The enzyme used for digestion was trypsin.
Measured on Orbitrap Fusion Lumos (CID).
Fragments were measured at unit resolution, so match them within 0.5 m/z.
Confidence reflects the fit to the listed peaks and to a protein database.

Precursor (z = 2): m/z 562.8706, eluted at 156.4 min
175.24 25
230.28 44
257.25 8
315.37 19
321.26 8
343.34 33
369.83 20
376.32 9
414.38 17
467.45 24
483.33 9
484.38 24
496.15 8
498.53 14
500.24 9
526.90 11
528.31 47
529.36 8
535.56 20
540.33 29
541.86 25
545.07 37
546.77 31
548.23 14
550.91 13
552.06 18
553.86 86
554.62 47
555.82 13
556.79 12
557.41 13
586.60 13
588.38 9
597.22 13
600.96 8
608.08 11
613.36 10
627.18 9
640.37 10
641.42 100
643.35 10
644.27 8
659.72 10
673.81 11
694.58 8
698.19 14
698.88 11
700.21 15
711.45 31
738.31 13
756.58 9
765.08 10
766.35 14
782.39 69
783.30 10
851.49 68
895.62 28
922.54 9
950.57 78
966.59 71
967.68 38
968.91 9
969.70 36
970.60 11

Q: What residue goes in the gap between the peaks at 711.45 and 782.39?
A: Gap 70.94: alanine (A), residue mass 71.04.

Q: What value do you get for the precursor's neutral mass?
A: Subtract 1.00728 from the m/z and multiply the result by 2: 1123.727 Da.

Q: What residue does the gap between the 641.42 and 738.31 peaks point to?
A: The gap is 96.89, which matches proline (P), residue mass 97.05.

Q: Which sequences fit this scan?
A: (+229.16)-LANLPLVR
Probability correct: 0.99

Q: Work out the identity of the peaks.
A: 175.24 = y1, 257.25 = y2-NH3, 315.37 = a1, 343.34 = b1, 414.38 = b2, 484.38 = y4, 500.24 = a3, 528.31 = b3, 529.36 = b3 iso1, 553.86 = precursor-H2O++, 597.22 = y5, 641.42 = b4, 694.58 = y6-NH3, 711.45 = y6, 738.31 = b5, 782.39 = y7, 783.30 = y7 iso1, 851.49 = b6, 950.57 = b7

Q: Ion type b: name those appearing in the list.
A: b1, b2, b3, b4, b5, b6 and b7.

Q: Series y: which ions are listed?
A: y1, y4, y5, y6 and y7.

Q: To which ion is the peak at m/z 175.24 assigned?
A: That's y1 at m/z 175.24, in other words the last residue (R), charge 1+.